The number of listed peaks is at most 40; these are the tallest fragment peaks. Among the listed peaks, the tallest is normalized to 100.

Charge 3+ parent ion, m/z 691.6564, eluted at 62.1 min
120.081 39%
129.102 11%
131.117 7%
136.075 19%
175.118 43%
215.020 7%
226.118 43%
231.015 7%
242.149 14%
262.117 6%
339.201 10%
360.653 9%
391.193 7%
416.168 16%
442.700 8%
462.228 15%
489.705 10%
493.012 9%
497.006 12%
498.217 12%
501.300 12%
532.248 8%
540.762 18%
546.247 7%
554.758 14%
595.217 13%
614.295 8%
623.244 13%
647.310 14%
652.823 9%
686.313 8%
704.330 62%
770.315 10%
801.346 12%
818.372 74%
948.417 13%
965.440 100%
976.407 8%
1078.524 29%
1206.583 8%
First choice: M(ox)SYKD(-h2o)FPQLFNGGQATDR, 80%; alternatively M(ox)S(-h2o)YKDFPQLFNGGQATDR, 10%
Same sequence; the site is what is uncertain.
Species: Saccharomyces cerevisiae; Observed mass: 2071.947 Da
Fragment assignments under the best match:
120.081 39% "immonium F"
129.102 11% "none"
131.117 7% "none"
136.075 19% "immonium Y"
175.118 43% "y1+"
215.020 7% "none"
226.118 43% "int(KD(-h2o))"
231.015 7% "none"
242.149 14% "int(QL)"
262.117 6% "int(FN)"
339.201 10% "int(PQL)"
360.653 9% "none"
391.193 7% "y3+"
416.168 16% "none"
442.700 8% "none"
462.228 15% "y4+"
489.705 10% "b8-NH3++"
493.012 9% "none"
497.006 12% "none"
498.217 12% "b8++"
501.300 12% "none"
532.248 8% "none"
540.762 18% "none"
546.247 7% "b9-NH3++"
554.758 14% "b9++"
595.217 13% "none"
614.295 8% "none"
623.244 13% "b5+"
647.310 14% "y6+"
652.823 9% "none"
686.313 8% "y7-H2O+"
704.330 62% "y7+"
770.315 10% "b6+"
801.346 12% "y8-NH3+"
818.372 74% "y8+"
948.417 13% "y9-NH3+"
965.440 100% "y9+"
976.407 8% "none"
1078.524 29% "y10+"
1206.583 8% "y11+"

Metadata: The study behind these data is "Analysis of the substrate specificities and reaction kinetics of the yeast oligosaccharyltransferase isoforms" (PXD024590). Organism(s): Saccharomyces cerevisiae. Immunopurified OST complexes (Ost4-1D4 tag) digested by FASP with trypsin; for site occupancy, peptides deglycosylated with EndoH; C18 ZipTip desalting; nanoLC C18 on Q Exactive, HCD data-dependent MS/MS (400–2000 m/z for occupancy, 800–2000 m/z for glycoprofiling). Sample conditions: strain: BY4742 derivative; material: purified oligosaccharyltransferase complex; genotype: OST3 complex only (ost6 deletion, OST3 overexpression, OST4-1D4 tag); extract: tryptic peptides, EndoH deglycosylated. For digestion, trypsin was used. Tandem mass spectra were obtained on Q Exactive by means of HCD fragmentation.